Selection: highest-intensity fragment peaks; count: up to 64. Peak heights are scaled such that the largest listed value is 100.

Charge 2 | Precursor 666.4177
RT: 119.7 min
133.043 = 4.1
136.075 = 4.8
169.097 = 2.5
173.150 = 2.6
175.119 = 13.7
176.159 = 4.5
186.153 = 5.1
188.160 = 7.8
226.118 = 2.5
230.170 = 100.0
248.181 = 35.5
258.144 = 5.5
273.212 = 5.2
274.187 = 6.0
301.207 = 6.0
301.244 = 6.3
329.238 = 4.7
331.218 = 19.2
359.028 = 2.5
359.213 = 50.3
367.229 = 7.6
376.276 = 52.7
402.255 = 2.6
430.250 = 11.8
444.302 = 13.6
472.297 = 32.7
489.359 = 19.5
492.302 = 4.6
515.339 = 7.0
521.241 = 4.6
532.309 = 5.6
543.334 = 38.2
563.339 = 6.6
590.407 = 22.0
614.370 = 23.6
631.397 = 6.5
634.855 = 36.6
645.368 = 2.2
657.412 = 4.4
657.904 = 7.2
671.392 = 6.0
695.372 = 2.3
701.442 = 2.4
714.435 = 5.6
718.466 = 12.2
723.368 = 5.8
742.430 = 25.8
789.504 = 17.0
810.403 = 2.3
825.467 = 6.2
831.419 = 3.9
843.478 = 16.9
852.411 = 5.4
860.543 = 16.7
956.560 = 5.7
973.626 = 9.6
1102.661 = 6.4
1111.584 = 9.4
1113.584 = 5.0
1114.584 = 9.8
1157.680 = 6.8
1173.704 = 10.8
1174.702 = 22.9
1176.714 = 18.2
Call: (tmt)-ELAAQTIK(tmt)
ID confidence: firm
Chemical formula: C54[13C]8H108N12[15N]2O17
Precursor mass error: -1.3 ppm
Bonds covered: 7 of 7
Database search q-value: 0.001
Protein: Inter-alpha-trypsin inhibitor heavy chain H1 (ITIH1, P19827)
Position in protein: 215-222
Organism: Homo sapiens
Observed mass: 1330.821 Da
Fragment ions: 230.170: cleaved tag; 331.218: a1; 359.213: b1; 376.276: y1; 444.302: a2; 472.297: b2; 489.359: y2; 515.339: a3; 543.334: b3; 590.407: y3; 614.370: b4; 657.412: parent-H2O++; 657.904: parent-NH3++; 701.442: y4-NH3; 714.435: a5; 718.466: y4; 742.430: b5; 789.504: y5; 825.467: b6-H2O; 843.478: b6; 860.543: y6; 956.560: b7; 973.626: y7

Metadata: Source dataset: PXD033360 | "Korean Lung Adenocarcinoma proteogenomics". This one is from Homo sapiens. The sample: material: lung tissue; clinical group: never-smoker lung adenocarcinoma without EGFR or ALK alteration; extract: tryptic peptides, high-pH reversed-phase fraction, global proteome; fraction: 21. Protease for the digest: trypsin. How were the spectra acquired? On Q Exactive, using HCD.